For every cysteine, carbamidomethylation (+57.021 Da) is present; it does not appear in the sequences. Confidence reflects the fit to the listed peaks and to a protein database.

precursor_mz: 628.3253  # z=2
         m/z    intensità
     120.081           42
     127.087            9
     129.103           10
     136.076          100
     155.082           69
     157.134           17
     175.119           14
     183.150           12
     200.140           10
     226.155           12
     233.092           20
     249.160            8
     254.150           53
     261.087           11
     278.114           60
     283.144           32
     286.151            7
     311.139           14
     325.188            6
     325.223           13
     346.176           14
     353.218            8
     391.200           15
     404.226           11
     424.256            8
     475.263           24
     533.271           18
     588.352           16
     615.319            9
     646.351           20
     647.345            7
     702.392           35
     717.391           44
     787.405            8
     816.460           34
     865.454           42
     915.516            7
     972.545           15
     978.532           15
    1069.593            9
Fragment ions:
136.076  Y immonium
175.119  y1
261.087  b2-NH3
278.114  b2
286.151  y3-NH3
391.200  b3
404.226  y4
475.263  y5
588.352  y6
702.392  y7
865.454  y8
978.532  y9
Best hit: YNLYNLATAGR [99%]
PTMs: none
Formula: C56H86N16O17
Precursor mass error: +0.3 ppm
Explained intensity: 40%
Cleavages seen: 7 of 10
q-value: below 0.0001
Protein: Small ribosomal subunit protein uS4m (NAM9, Q7SA90)
Location: 24-34
Taxon: Neurospora crassa
Measured neutral mass: 1254.636 Da

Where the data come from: Derived from Neurospora crassa. Recorded for this sample: strain: FGSC 2489; genotype: wild type; medium: Vogel's salts, pre-grown on 2% sucrose; treatment: cellobiose; dose: 0.5%; time: 2 minute. Proteins were cut into peptides with trypsin. Spectrometer: Q Exactive.